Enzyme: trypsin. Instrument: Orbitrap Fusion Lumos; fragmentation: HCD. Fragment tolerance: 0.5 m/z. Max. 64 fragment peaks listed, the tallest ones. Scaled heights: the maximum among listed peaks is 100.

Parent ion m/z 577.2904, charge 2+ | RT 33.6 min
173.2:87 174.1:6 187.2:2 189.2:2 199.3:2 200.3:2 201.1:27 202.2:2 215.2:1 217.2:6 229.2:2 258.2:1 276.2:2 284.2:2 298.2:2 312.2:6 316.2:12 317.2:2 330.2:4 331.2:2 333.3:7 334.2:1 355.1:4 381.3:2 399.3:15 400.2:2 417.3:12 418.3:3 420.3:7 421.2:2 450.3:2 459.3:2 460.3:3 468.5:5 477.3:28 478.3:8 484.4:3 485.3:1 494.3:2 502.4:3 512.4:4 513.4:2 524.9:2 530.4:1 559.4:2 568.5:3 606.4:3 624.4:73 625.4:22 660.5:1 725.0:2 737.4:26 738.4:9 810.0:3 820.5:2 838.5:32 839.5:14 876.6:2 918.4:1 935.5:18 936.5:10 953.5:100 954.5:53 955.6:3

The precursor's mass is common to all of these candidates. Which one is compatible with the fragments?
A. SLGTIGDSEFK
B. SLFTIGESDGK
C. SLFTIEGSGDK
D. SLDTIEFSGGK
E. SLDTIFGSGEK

E. Per candidate, the matched b and y ions number 5 for A, 3 for B, 3 for C, 10 for D and 13 for E.

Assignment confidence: 99%
Fragment matches:
276.2  y2
333.3  y3
420.3  y4
477.3  y5
624.4  y6
737.4  y7
838.5  y8
953.5  y9
201.1  b2
316.2  b3
417.3  b4
530.4  b5
460.3  y5-17
606.4  y6-18
820.5  y8-18
935.5  y9-18
399.3  b4-18
512.4  b5-18
173.2  a2
502.4  a5
568.5  p-18^2+
400.2  b4-18 M+1
418.3  b4 M+1
421.2  y4 M+1
478.3  y5 M+1
513.4  b5-18 M+1
625.4  y6 M+1
738.4  y7 M+1
839.5  y8 M+1
954.5  y9 M+1